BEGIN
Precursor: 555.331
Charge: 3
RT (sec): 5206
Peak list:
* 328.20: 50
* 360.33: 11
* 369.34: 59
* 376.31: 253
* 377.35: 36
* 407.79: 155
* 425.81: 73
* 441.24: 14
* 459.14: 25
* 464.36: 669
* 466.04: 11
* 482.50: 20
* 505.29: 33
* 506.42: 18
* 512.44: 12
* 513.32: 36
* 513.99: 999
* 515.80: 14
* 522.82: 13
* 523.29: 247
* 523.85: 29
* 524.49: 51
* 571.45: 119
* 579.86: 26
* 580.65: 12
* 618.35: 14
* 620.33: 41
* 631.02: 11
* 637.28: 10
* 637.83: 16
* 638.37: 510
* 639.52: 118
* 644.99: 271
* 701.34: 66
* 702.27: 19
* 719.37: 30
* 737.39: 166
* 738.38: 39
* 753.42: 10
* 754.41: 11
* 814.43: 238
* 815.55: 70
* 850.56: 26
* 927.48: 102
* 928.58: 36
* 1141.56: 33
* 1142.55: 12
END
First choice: (tmt)-DDAGLILVDFK(tmt), probability 0.99
Elemental formula: C71[13C]8H128N14[15N]2O22
Bond coverage: 6 of 10
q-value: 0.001
Protein: Phosphoribosylaminoimidazole-succinocarboxamide synthase (purC, P0A7D9)
Residues: 167-177
Taxon: Escherichia coli
Stretches of unproven order: D1-L5
Fragment annotation: y1 (376.31), y2 (523.29), y3 (638.37), y4 (737.39), y4++ (369.34), y5 (850.56), y5++ (425.81), y6++ (482.50), b5 (701.34), b6 (814.43), b6++ (407.79), b7 (927.48), b7++ (464.36), b8++ (513.99), b9 (1141.56), b9++ (571.45), b10++ (644.99), y3-H2O (620.33), y4-H2O (719.37), y1 M+1 (377.35), y3 M+1 (639.52), b5 M+1 (702.27), y4 M+1 (738.38), b6 M+1 (815.55), b7 M+1 (928.58), b9 M+1 (1142.55)

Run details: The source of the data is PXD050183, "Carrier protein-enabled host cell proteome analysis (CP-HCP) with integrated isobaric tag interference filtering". The material is from Escherichia coli. Recorded for this sample: strain: DH5-alpha; material: cell lysate digest; medium: LB broth. The proteins had been digested by trypsin. Instrument: Orbitrap Fusion, CID. Fragments were measured at unit resolution, so match them within 0.5 m/z.